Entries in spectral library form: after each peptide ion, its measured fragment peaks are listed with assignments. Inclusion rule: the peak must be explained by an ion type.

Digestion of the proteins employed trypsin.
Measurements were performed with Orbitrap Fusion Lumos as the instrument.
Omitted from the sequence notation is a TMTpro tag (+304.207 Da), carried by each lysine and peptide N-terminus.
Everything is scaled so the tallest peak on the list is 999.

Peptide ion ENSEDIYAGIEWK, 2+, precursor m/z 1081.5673
305.214	136	whole tag
434.257	260	b1
451.321	397	y1
635.332	163	b3
637.402	483	y2
766.441	456	y3
879.402	999	b5
936.550	435	y5
992.481	742	b6
1007.583	422	y6
1072.559	192	p-H2O²⁺
1155.549	258	b7
1170.639	230	y7
1226.589	333	b8
1396.698	168	b10
Match probability: 99%

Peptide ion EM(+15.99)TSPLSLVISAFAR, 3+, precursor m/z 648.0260
175.119	81	y1
183.149	183	int. PL-CO
201.123	65	int. LS
211.143	105	int. PL
229.129	65	y2-NH3
246.156	38	y2
280.165	368	int. SPL-H2O
298.176	173	int. SPL
300.191	64	int. SLV
393.223	101	y3
411.259	51	int. PLSL
434.256	309	b1
464.260	202	y4
517.293	61	b2-CH4SO
551.292	599	y5
581.292	223	b2
618.342	60	b3-CH4SO
664.378	990	y6
682.338	178	b3
705.373	183	b4-CH4SO
741.375	109	a4
751.361	299	b4-H2O
763.444	679	y7
769.371	999	b4
876.527	248	y8
915.510	34	b6-CH4SO
945.550	41	y9-H2O
963.559	599	y9
979.504	62	b6
1002.536	24	b7-CH4SO
1048.531	221	b7-H2O
1066.535	106	b7
1076.640	132	y10
1161.615	31	b8-H2O
1173.695	413	y11
Match probability: 99%